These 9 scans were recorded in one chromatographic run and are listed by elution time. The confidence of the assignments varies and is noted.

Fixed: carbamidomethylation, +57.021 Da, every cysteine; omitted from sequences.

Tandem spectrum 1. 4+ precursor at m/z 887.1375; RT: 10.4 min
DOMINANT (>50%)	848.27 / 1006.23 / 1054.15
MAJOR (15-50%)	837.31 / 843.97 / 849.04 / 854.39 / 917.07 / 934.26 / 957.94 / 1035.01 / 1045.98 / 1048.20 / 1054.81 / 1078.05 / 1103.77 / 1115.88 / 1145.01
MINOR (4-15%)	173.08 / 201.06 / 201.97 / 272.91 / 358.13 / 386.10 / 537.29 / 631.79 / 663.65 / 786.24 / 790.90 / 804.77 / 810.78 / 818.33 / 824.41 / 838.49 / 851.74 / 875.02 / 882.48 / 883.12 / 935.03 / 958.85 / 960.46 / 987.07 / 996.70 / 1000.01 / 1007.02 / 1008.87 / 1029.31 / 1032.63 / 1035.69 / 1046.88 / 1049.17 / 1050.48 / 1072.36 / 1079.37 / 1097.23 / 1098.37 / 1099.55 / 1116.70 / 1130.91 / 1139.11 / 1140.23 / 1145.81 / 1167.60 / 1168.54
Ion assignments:
537.29	y10++
824.41	y16++
917.07	y19++ +GGA
960.46	y20++ +S
1045.98	y22++ +GN
1103.77	y23++ +N[+0.9840]
1167.60	y25++ +GA
1006.23	y33+++
1054.15	y35+++ +GS
1078.05	y36+++ +A
1115.88	y38+++ +GG
1145.01	y39+++ +S
201.06	b2 +LS
854.39	y7-H2O
848.27	b21-H2O++
173.08	a2
358.13	a5
386.10	b5 or y3-NH3
Suggested sequence: LSGGAGSGSAGSGHEGAN[+0.9840]GNSGGAGSNTTNSGGESPRPMR (low)

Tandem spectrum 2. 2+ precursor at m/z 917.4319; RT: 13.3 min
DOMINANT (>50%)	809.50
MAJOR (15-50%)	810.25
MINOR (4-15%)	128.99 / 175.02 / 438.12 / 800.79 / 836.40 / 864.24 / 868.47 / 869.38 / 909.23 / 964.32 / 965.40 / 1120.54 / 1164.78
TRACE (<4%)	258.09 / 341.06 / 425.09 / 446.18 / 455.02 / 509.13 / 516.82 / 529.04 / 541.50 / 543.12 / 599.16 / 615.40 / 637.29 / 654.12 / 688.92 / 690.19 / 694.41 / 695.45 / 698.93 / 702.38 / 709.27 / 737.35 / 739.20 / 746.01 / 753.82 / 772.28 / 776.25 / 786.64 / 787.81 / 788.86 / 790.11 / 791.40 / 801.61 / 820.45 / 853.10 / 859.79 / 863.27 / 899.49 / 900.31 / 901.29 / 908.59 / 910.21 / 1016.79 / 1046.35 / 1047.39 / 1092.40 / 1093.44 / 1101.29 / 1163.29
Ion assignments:
175.02	y1 +R
776.25	y7
863.27	y8 +S
964.32	y9 +T
1092.40	y10 +Q
809.50	y16++
341.06	y3-H2O
654.12	b7-NH3
853.10	b9-NH3
529.04	a6
800.79	y16-H2O++ or y16-NH3++
965.40	y9 13C
1093.44	y10 13C
Suggested sequence: SEPN[+0.9840]GANAQTSSTTQALR (very low) or SEPNGANAQTSSTTQ[+0.9840]ALR (very low) or SEPNGAN[+0.9840]AQTSSTTQALR (very low)

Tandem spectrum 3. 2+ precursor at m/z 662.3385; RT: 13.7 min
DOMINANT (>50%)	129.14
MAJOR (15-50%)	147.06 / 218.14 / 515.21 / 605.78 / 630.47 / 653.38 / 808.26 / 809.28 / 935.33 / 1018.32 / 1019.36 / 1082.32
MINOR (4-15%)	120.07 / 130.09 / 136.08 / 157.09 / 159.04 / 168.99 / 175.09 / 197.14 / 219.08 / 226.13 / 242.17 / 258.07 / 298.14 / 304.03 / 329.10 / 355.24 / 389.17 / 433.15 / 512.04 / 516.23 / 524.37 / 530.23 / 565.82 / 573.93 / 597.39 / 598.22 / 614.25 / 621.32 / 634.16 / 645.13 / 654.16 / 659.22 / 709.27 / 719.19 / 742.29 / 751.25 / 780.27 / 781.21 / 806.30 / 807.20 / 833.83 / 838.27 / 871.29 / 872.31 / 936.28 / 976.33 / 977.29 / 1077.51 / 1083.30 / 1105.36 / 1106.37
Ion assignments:
147.06	y1 +K
218.14	y2 +A
515.21	y5 +PAE
258.07	y5++
614.25	y6 +V
389.17	y7++ +Y
977.29	b8
1106.37	b9 +E
329.10	y3-H2O
597.39	y6-NH3
530.23	b4-NH3
129.14	a1
653.38	precursor-H2O++
120.07	immonium F
136.08	immonium Y
516.23	y5 13C
Suggested sequence: RN[+0.9840]QFYVPAEAK (low) or RNQ[+0.9840]FYVPAEAK (very low) or IKFEM[+15.9949]EQNLR (very low)

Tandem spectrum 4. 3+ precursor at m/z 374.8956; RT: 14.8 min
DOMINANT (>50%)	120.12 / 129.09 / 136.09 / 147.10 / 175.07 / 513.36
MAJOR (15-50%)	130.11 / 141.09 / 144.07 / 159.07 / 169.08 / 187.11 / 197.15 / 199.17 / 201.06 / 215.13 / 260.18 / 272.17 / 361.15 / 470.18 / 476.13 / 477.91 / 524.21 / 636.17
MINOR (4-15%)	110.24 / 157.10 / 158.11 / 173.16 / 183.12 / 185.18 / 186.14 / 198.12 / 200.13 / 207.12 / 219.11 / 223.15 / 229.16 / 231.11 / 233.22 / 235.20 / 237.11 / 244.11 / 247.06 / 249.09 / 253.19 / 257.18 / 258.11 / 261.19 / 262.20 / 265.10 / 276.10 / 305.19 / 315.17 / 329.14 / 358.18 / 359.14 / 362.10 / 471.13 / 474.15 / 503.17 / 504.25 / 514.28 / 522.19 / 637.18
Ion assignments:
175.07	y1 +R
305.19	y5++
513.36	b5
257.18	b5++
272.17	y2 or b3
110.24	immonium H
514.28	b5 13C
Suggested sequence: GLTKIHSLPR via the M+1 peak (low)

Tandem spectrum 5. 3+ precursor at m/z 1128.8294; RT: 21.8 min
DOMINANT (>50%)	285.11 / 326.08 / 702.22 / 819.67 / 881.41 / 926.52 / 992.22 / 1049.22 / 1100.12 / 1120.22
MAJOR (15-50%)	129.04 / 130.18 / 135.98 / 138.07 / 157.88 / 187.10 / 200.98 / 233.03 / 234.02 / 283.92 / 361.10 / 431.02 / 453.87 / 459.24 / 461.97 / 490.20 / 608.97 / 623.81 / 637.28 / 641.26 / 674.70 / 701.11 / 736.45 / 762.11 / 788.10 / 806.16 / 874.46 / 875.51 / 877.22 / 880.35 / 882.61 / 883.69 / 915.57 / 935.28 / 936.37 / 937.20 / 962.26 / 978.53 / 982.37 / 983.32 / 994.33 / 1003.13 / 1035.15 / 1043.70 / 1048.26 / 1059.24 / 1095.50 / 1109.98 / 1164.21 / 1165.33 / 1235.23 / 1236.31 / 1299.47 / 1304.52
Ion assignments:
361.10	y3 +SVR
490.20	y4 +E
877.22	y7 +EEE
992.22	y8 +D
1049.22	y9 +G
1164.21	y10 +N[+0.9840]
1235.23	y11 +A
285.11	b3 +NAV
806.16	b8
962.26	b10 +GV
1059.24	b11 +P
157.88	a2
1165.33	y10 13C
1236.31	y11 13C
Suggested sequence: NAVESPHAGVPMETSLAAEEEAN[+0.9840]GDEEEESVR (high)
Monoisotopic mass: 3383.4583 Da; Share of listed intensity explained: 23%; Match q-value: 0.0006

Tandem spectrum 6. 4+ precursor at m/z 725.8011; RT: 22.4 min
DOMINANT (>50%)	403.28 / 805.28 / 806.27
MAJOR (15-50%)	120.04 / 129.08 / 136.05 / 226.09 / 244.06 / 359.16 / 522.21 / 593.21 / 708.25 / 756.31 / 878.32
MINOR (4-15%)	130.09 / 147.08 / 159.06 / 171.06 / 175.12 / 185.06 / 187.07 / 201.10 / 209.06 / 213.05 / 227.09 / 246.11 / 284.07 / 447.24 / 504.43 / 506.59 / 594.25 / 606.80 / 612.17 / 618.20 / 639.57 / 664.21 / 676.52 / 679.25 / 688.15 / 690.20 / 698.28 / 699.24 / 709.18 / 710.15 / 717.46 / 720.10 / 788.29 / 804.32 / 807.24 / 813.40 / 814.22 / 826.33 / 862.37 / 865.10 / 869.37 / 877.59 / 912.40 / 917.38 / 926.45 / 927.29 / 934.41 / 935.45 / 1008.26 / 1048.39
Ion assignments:
175.12	y1 +R
246.11	y2 +A
359.16	y3 +L
522.21	y4 +Y
593.21	y5 +A
708.25	y6 +D
403.28	y7++ +P
934.41	y8 +E
1048.39	y9 +N
244.06	b2 +DK
679.25	b6
447.24	b8++ +DV
1008.26	b9 +D
606.80	b11++ +FG
664.21	b12++ +D
862.37	b15++ +S[+79.9663]DN
690.20	y6-H2O
788.29	y7-NH3
917.38	y8-NH3
226.09	b2-H2O
756.31	b14-H3PO4++
813.40	b15-H3PO4++
805.28	y7 or b14++
120.04	immonium F
136.05	immonium Y
594.25	y5 13C
709.18	y6 13C
Suggested sequence: DKSGYKDVDFGDS[+79.9663]DNENEPDAYLAR (high)
Monoisotopic mass: 2899.1822 Da; Share of listed intensity explained: 57%

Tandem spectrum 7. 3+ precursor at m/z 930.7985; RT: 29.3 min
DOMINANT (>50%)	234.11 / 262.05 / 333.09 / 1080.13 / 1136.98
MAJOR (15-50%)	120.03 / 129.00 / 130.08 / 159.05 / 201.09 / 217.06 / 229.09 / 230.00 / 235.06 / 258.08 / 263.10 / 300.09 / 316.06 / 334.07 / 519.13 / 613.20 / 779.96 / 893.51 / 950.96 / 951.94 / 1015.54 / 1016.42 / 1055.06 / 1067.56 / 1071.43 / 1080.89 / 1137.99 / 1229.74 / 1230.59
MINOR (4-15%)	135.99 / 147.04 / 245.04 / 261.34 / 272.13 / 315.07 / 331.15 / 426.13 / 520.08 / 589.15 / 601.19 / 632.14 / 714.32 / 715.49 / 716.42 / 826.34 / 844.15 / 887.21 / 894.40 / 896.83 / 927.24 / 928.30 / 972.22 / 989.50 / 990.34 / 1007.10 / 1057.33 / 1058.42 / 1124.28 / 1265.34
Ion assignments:
147.04	y1 +K
331.15	y3 +LA
589.15	y5 +EE
1057.33	y9
779.96	y13++
893.51	y15++ +NI
950.96	y16++ +N[+0.9840]
1015.54	y17++ +E
1080.13	y18++ +E
1136.98	y19++ +I
1229.74	y20++ +W
1265.34	y21++ +A
262.05	b2 +NF
333.09	b3 +A
519.13	b4 +W
632.14	b5 +I
129.00	y1-H2O
201.09	y2-NH3
245.04	b2-NH3
315.07	b3-H2O
316.06	b3-NH3
234.11	a2
120.03	immonium F
159.05	immonium W
520.08	b4 13C
Suggested sequence: NFAWIEEN[+0.9840]NIKPFEGPWKEELAK (moderate) or NFAWIEENN[+0.9840]IKPFEGPWKEELAK (very low)
Positional isomers that this scan does not fully resolve.

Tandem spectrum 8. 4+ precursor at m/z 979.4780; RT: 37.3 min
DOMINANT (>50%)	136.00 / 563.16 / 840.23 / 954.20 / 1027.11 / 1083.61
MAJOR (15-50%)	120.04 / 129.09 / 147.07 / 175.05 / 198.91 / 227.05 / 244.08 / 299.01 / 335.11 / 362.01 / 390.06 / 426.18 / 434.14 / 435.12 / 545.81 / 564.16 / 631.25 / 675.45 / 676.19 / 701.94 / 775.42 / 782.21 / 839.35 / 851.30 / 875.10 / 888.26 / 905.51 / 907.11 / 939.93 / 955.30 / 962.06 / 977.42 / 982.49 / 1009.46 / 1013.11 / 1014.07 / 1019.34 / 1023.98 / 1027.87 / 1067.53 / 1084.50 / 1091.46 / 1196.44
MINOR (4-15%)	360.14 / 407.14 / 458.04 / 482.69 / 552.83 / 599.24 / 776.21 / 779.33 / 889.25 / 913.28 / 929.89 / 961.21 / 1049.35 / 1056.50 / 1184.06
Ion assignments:
175.05	y1 +R
335.11	y2 +C
434.14	y3 +V
563.16	y4 +E
676.19	y5 +L
839.35	y6 +Y
954.20	y7 +D
1196.44	y9 +LE
875.10	y13++
1009.46	y16++ +GVI
299.01	b3 +LKG
775.42	b7
701.94	b13++
840.23	b15++ +FE
905.51	b16++ +M
977.42	b18++ +SG
1027.11	b19++ +V
1083.61	b20++ +I
939.93	b17-H2O++
120.04	immonium F
136.00	immonium Y
564.16	y4 13C
Suggested sequence: LKGPEHIINTADLFEMSGVIPEYYLEDYLEVCR via the M+1 peak (low) or LKGPEHIIN[+0.9840]TADLFEMSGVIPEYYLEDYLEVCR (very low)
A deamidated peptide is hard to tell from a heavier isotope of the unmodified one.

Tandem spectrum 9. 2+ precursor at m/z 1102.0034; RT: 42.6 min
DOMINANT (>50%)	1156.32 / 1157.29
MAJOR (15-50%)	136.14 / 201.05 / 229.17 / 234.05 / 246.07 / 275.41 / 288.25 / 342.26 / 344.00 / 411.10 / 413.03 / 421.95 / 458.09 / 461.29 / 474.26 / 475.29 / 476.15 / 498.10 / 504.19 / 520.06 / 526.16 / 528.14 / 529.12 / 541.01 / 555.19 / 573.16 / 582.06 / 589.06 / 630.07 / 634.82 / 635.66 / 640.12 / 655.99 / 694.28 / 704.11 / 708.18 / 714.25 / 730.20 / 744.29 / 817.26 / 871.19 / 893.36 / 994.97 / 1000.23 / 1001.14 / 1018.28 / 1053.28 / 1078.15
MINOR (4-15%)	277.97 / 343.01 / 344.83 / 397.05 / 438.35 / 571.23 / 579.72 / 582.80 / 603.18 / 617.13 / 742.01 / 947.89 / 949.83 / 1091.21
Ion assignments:
234.05	y2 +SK
397.05	y3 +Y
528.14	y4 +M
742.01	y6 +DV
871.19	y7 +E
1000.23	y8 +E
1156.32	y10 +GV
229.17	b2 +N[+0.9840]L
344.00	b3 +D
504.19	b4 +C
617.13	b5 +I
730.20	b6-H2O
817.26	b7-H2O
201.05	a2
589.06	a5
136.14	immonium Y
1001.14	y8 13C
Suggested sequence: N[+0.9840]LDCIMSIVGVEEDVMYSK (very high)
Monoisotopic mass: 2201.9894 Da; Share of listed intensity explained: 29%; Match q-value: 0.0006

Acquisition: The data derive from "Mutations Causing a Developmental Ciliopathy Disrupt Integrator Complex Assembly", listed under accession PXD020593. Species in the dataset: Drosophila melanogaster and Homo sapiens. Nuclear extracts, anti-FLAG agarose immunoprecipitation, S-Trap digestion with trypsin; nanoLC-MS/MS on C18 PepMap column, Orbitrap Fusion, positive mode top-speed DDA with ion-trap CID MS/MS, label free. Digestion enzyme: trypsin. Instrument | Orbitrap Fusion. Low-resolution MS/MS; allow 0.5 m/z on fragment masses.